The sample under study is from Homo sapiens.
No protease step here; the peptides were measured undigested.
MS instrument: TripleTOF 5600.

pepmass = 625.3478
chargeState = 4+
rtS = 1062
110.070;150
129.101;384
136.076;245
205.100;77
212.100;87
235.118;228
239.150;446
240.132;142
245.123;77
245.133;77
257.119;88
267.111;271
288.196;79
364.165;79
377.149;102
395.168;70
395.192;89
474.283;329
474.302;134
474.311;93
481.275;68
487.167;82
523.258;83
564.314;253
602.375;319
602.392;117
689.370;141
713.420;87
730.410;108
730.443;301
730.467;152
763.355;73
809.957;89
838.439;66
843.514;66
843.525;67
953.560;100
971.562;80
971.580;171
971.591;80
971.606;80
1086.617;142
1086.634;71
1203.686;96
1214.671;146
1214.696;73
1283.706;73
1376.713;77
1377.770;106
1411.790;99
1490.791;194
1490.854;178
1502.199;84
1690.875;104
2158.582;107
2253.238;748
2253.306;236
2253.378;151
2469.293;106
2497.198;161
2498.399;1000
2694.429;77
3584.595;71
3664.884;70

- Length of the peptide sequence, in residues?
  Residue count: 19.

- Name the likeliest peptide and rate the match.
  FPHEQKIKLYQDQLQKWIR, secure, 99%

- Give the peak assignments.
  110.070 Imm-H
136.076 Imm-Y
245.133 b_2
288.196 y_2
364.165 b_3-H2O
395.168 internal HEQ
474.283 y_3
523.258 internal HEQK
564.314 y_17^4+
602.375 y_4
689.370 y_10^2+
713.420 y_5-NH3
730.443 y_5
809.957 y_12^2+
843.525 y_6
971.580 y_7
1086.617 y_8
1214.671 y_9
1377.770 y_10
1490.791 y_11
2498.399 parent